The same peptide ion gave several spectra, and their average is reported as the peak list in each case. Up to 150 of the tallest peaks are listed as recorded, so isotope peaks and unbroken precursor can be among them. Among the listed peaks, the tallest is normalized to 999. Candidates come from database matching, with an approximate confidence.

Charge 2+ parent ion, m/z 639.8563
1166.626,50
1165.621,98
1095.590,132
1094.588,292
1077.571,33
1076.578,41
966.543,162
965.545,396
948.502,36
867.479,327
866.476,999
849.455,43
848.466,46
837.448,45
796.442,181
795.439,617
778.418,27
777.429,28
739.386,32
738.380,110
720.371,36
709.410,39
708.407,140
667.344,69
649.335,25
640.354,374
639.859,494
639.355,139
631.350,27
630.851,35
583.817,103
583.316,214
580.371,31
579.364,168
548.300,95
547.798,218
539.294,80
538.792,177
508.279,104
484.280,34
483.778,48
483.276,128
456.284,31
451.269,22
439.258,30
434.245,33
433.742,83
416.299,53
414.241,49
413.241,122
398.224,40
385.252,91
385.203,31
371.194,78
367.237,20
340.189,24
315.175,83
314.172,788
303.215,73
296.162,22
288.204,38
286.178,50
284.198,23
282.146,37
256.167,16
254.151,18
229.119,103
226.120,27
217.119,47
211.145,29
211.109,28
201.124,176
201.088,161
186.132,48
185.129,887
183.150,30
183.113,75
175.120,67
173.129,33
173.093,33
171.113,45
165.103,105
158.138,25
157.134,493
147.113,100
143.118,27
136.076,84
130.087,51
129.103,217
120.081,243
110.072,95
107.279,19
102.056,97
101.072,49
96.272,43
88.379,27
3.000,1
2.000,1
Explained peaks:
866.476  y7
185.129  b2
314.172  b3
795.439  y6
639.859  prec++
157.134  a2
965.545  y8
640.354  prec++ M+1
867.479  y7 M+1
1094.588  y9
547.798  y9++
129.103  y1-H2O
583.316  y10++
796.442  y6 M+1
538.792  y9-H2O++
201.124  internal EV-CO
579.364  y4
966.543  y8 M+1
201.088  internal AE
708.407  y5
1095.590  y9 M+1
483.276  y8++
413.241  b4
583.817  y10++ M+1
229.119  internal EV
147.113  y1
1165.621  y10
102.056  immonium E
548.300  y9++ M+1
385.252  a4
136.076  immonium Y
433.742  y7++
315.175  b3 M+1
539.294  y9-H2O++ M+1
371.194  internal AEVA
303.215  y2
416.299  y3
130.087  y1-NH3
1166.626  y10 M+1
286.178  a3
414.241  b4 M+1
186.132  b2 M+1
483.778  y8++ M+1
848.466  y7-H2O
171.113  internal VA
849.455  y7-NH3
1076.578  y9-H2O
398.224  y6++
709.410  y5 M+1
630.851  prec-H2O++
484.280  y8++ M+2
1077.571  y9-H2O M+1
173.093  internal AE-CO
434.245  y7++ M+1
580.371  y4 M+1
211.109  internal EV-H2O
777.429  y6-H2O
778.418  y6-NH3
631.350  prec-H2O++ M+1
143.118  internal VA-CO
158.138  a2 M+1
296.162  b3-H2O
Candidates, best first:
  LAEVASEYLRK 0.99
Chemical formula: C57H95N15O18; Order not shown by the fragments: none

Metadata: Derived from Escherichia coli. The fragmentation method was HCD.